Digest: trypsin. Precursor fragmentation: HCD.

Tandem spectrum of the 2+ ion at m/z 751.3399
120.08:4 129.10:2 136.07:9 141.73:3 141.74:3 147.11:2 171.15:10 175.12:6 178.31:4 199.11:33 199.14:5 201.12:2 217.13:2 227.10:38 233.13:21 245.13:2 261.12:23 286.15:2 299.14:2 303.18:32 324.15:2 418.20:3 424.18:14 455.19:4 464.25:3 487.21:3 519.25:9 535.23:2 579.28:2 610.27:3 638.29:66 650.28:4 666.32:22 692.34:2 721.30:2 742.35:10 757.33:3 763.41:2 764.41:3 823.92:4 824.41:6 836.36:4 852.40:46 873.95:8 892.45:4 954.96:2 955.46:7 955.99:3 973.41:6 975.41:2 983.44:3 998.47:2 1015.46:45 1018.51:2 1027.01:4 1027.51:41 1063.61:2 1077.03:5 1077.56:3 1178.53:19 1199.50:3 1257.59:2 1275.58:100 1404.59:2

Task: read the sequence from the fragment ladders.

The precursor's neutral mass is 1500.665 Da, given m/z 751.3399 and charge 2+.

y ions, from the C-terminus, starting at water plus a proton (19.018):
y1 175.12: +156.10 = R
y2 303.18: +128.06 = Q
y3 418.20: +115.02 = D
y4 519.25: +101.05 = T
y5 666.32: +147.07 = F
y6 852.40: +186.08 = W
y7 1015.46: +163.06 = Y
y8 1178.53: +163.07 = Y
y9 1275.58: +97.05 = P
Mass difference, last y ion to MH+: 226.09 = possibly E + P

b ladder from the N-terminus, baseline proton = 1.007:
b2 227.10: +226.09 = possibly E + P
b3 324.15: +97.05 = P
b4 487.21: +163.06 = Y
b5 650.28: +163.07 = Y
b6 836.36: +186.08 = W
b7 983.44: +147.08 = F
b9 1199.50: +216.06 = possibly D + T, or E + S
From the end of the b ladder to the whole peptide (MH+, less water): 284.16 = possibly Q + R

What the steps support is [226.09]PYYWFTDQR; they leave the rest open.

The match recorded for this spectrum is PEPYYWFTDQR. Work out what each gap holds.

PE accounts for the 226.09 gap (calc. 226.095).
The peptide's calculated mass is 1500.667 Da.

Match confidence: 0.99
Ions assigned: Imm-F = 120.08; Imm-Y = 136.07; y1 = 175.12; a2 = 199.11; b2 = 227.10; internal-PY-28 = 233.13; internal-PY = 261.12; y2-17 = 286.15; y2 = 303.18; b3 = 324.15; y3 = 418.20; internal-PYY = 424.18; b4 = 487.21; y4 = 519.25; internal-PYYW = 610.27; y9^2 = 638.29; b5 = 650.28; y5 = 666.32; prec-18^2 = 742.35; internal-PYYWF = 757.33; b6 = 836.36; y6 = 852.40; b7 = 983.44; y7 = 1015.46; y8 = 1178.53; b9 = 1199.50; y9-18 = 1257.59; y9 = 1275.58; y10 = 1404.59